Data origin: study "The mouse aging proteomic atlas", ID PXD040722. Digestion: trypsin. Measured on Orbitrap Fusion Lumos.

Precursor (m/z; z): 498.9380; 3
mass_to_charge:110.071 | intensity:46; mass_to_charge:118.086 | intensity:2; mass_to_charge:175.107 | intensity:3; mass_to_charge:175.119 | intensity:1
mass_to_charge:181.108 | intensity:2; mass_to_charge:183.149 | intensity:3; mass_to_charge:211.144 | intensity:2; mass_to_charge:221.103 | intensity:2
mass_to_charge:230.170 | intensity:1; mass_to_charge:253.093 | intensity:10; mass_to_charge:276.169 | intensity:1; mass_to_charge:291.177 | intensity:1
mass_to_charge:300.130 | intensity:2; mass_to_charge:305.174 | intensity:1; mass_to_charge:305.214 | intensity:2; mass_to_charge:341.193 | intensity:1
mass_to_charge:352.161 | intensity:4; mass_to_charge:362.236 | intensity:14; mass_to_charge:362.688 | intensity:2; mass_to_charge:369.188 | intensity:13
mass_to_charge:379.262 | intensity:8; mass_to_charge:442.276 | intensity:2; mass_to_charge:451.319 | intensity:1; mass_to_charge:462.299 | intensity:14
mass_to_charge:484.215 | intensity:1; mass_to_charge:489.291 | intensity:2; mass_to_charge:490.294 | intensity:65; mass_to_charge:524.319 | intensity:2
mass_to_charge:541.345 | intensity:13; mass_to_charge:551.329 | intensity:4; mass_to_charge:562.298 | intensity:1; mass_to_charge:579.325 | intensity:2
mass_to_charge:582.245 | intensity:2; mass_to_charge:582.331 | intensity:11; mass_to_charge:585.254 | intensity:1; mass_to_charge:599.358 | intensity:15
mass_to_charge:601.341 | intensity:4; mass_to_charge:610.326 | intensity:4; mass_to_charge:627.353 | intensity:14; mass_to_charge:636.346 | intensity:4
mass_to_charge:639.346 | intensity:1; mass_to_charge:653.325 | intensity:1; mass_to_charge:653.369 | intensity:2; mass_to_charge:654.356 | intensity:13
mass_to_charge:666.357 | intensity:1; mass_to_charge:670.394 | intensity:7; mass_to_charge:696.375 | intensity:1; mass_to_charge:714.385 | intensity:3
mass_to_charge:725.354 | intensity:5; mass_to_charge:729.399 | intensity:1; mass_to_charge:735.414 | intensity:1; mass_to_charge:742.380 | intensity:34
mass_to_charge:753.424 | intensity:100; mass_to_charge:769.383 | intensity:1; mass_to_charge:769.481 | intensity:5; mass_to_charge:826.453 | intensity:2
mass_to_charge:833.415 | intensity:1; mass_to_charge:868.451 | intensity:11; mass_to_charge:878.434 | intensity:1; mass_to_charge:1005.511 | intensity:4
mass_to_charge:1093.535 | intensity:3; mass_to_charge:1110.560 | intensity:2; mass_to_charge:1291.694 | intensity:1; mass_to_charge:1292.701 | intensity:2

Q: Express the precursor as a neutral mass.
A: It comes to 1493.792 Da, via (m/z − 1.00728) × 3.

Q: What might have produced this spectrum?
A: [TMTpro]-GQHDPDRPIGV
Chance of being right: 99%

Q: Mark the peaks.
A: 110.071 = H immonium; 118.086 = y1; 175.107 = y2; 183.149 = PI-CO internal; 211.144 = PI internal; 253.093 = HD internal; 305.174 = b3-H2O++; 305.214 = tag ion; 362.236 = b1; 362.688 = b4-H2O++; 369.188 = PDR internal; 462.299 = a2; 484.215 = DPDR internal; 490.294 = b2; 524.319 = y5-NH3; 541.345 = y5; 579.325 = PDRPI internal; 599.358 = a3; 610.326 = b3-NH3; 627.353 = b3; 636.346 = PDRPIG internal; 639.346 = y6-NH3; 714.385 = a4; 725.354 = b4-NH3; 735.414 = y7-H2O; 742.380 = b4; 753.424 = y7; 868.451 = y8; 1005.511 = y9; 1093.535 = b7-NH3; 1110.560 = b7